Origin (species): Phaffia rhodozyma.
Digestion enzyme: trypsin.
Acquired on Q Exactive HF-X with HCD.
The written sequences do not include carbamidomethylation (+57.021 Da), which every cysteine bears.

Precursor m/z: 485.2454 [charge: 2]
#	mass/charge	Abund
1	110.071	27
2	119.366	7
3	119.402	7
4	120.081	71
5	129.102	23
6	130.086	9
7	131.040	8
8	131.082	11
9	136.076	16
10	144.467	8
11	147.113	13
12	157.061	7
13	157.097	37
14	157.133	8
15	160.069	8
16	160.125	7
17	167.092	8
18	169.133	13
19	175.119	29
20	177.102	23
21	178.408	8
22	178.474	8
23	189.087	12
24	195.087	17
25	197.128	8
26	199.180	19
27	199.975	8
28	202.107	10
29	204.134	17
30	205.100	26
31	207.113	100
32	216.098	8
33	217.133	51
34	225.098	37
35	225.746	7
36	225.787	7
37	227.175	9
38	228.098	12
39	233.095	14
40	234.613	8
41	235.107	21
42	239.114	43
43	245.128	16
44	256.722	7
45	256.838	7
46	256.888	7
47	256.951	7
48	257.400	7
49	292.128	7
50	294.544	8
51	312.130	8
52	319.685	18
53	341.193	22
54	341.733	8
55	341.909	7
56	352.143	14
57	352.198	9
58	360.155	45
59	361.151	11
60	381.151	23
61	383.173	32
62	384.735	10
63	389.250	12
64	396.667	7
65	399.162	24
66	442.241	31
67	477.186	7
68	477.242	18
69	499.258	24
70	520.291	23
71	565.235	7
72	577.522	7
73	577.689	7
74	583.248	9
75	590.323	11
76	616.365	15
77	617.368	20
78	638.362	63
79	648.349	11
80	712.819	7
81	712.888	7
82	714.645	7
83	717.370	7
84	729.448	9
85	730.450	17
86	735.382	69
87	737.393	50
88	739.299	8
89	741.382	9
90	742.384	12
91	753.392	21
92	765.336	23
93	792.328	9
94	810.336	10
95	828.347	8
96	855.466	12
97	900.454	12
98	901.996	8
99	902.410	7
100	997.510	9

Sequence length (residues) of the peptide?
Residues: 8.

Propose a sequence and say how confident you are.
SFSQMTLR
ID confidence: almost certain
Lower-ranked matches: nothing close

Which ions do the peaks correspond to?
{"y1": 175.119, "y3": 389.250, "y4": 520.291, "y5": 648.349, "y6": 735.382, "b2": 235.107, "y6-H2O": 717.370, "a2": 207.113, "internal-QMT": 361.151, "imm. F": 120.081}

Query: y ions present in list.
y1, y3, y4, y5 and y6.

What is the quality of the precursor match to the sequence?
The error is +1.3 ppm, given a calculated m/z of 485.2448.